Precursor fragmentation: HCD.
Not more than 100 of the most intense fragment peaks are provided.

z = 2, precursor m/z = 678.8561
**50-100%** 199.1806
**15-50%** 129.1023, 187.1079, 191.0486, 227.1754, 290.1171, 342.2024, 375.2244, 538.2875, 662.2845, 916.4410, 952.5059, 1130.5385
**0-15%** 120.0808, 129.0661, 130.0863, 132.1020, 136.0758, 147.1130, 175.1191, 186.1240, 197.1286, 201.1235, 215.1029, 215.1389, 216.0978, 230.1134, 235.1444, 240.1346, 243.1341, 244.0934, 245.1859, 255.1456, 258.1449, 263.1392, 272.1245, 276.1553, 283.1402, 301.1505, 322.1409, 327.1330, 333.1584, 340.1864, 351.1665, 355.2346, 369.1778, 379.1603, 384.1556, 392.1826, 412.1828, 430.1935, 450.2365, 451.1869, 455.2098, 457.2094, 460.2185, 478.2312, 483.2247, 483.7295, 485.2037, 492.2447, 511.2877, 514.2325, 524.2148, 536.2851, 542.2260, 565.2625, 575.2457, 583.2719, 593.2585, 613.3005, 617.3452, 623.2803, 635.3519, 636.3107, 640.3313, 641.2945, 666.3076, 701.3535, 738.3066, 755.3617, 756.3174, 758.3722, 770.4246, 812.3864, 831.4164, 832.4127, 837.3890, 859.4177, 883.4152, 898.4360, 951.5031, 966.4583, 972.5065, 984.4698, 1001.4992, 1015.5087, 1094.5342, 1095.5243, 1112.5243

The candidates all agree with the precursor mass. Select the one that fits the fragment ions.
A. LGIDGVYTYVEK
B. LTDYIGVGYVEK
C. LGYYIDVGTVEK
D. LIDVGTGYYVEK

Candidate D, LIDVGTGYYVEK. Matching the b and y ions to the spectrum gives 4 for A, 5 for B, 3 for C and 12 for D.

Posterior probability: 0.99
Peaks accounted for:
ion	m/z
y1-H2O	129.10
y1-NH3	130.09
Imm-Y	136.08
y1	147.11
int(DV-CO)	187.11
a2	199.18
int(DV)	215.10
int(GTG)	216.10
b2	227.18
int(YV-CO)	235.14
y2-H2O	258.14
int(YV)	263.14
int(DVG)	272.12
y2	276.16
int(TGY)	322.14
int(YY)	327.13
b3	342.20
y3	375.22
int(GTGY)	379.16
int(GYY)	384.16
int(YVE)	392.18
int(GYYV)	483.22
int(TGYY)	485.20
y4	538.29
y5	701.35
y6	758.37
y7	859.42
y8-H2O	898.44
y8	916.44
y9	1015.51
y10-H2O	1112.52
y10	1130.54